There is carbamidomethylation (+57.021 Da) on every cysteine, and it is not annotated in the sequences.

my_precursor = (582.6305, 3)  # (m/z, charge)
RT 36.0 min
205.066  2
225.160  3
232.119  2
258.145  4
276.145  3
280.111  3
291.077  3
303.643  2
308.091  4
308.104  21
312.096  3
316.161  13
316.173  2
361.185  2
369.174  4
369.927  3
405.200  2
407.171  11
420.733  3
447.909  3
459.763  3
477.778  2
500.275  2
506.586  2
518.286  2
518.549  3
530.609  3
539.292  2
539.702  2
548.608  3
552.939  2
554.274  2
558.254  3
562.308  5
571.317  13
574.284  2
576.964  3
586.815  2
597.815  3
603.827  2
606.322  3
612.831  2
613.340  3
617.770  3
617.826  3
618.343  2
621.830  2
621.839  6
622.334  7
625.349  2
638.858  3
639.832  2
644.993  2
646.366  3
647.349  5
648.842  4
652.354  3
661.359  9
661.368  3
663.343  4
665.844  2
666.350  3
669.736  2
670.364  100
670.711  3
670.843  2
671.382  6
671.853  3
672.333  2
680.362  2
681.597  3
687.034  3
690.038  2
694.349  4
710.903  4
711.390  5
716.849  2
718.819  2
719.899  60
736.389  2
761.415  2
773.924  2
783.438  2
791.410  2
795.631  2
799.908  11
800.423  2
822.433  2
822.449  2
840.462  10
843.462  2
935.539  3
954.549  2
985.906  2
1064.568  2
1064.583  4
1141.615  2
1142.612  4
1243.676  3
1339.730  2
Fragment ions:
* 405.200 = y3
* 518.286 = y4
* 646.366 = y5
* 783.438 = y6
* 840.462 = y7
* 420.733 = y7²⁺
* 1141.615 = y10
* 571.317 = y10²⁺
* 621.839 = y11²⁺
* 1339.730 = y12
* 670.364 = y12²⁺
* 719.899 = y13²⁺
* 799.908 = y14²⁺
* 308.104 = b2
* 407.171 = b3
* 258.145 = y2-H2O
* 500.275 = y4-H2O
* 822.449 = y7-H2O
* 935.539 = y8-H2O
* 562.308 = y10-H2O²⁺
* 612.831 = y11-H2O²⁺
* 661.359 = y12-H2O²⁺
* 710.903 = y13-H2O²⁺
* 711.390 = y13-NH3²⁺
* 791.410 = y14-NH3²⁺
* 280.111 = a2
* 576.964 = prec-NH3³⁺
Interpretation: FCVPTSTLGHKLEEK (firm)
PTMs: only the fixed ones; Chemical formula: C77H124N20O24S; Monoisotopic mass: 1744.8818 Da; Mass error: -6.9 ppm; Bond coverage: 10 of 14; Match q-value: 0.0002; Species: Candidatus Lokiarchaeum; Observed mass: 1744.870 Da; Residues whose order the peaks leave open: S6-L8, E13-K15

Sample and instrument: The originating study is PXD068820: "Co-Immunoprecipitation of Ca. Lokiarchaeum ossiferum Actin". Organism: Candidatus Lokiarchaeum ossiferum. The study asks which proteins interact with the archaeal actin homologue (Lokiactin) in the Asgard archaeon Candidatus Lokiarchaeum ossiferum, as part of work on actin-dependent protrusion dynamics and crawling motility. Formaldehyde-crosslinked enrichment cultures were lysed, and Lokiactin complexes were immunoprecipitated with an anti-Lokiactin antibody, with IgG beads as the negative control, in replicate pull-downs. Recorded for this sample: material: formaldehyde-crosslinked cell lysate; treatment: anti-Lokiactin antibody pull-down; extract: immunoprecipitation, on-bead digest. Protein digestion was performed with trypsin. Instrument used: timsTOF HT.